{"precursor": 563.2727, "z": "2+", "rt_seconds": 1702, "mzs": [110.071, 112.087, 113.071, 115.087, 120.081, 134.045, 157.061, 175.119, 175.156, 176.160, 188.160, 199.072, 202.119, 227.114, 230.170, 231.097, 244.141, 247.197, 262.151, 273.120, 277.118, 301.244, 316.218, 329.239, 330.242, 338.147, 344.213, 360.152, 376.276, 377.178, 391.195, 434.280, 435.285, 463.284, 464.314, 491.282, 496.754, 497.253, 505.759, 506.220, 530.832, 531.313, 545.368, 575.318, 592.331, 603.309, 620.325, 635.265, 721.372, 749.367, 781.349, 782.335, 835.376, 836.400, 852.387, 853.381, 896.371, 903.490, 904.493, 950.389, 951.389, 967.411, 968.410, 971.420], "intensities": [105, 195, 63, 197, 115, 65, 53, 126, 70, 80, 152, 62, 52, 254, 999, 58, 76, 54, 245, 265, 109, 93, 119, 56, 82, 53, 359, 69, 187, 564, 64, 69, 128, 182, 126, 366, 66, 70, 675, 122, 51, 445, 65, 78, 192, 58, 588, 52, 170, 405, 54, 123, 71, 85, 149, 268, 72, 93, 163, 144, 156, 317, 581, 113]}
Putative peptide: (tmt)-NFEESRD (0.99)
PTMs: a TMT 6/10/11-plex tag on the N-terminus
Molecular formula: C44[13C]4H73N12[15N]O18
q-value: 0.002
Peptide ends: one end was not made by the enzyme
Residues the ladder does not order: none
Ion assignments:
- 112.087: immonium R-NH3
- 120.081: immonium F
- 134.045: y1
- 230.170: cleaved tag
- 273.120: y2-NH3
- 316.218: a1
- 344.213: b1
- 360.152: y3-NH3
- 377.178: y3
- 463.284: a2
- 491.282: b2
- 496.754: b6++
- 497.253: b6++ M+1
- 506.220: y4
- 592.331: a3
- 620.325: b3
- 635.265: y5
- 721.372: a4
- 749.367: b4
- 782.335: y6
- 836.400: b5

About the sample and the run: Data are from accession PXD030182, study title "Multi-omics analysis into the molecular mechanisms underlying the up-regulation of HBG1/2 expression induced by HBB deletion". The sample originates from Homo sapiens. Sample conditions: strain: HUDEP2; material: cells; mixed conditions: wild type and HBB knockout. The enzyme used for digestion was trypsin. Spectra were acquired by HCD fragmentation; the instrument was LTQ Orbitrap.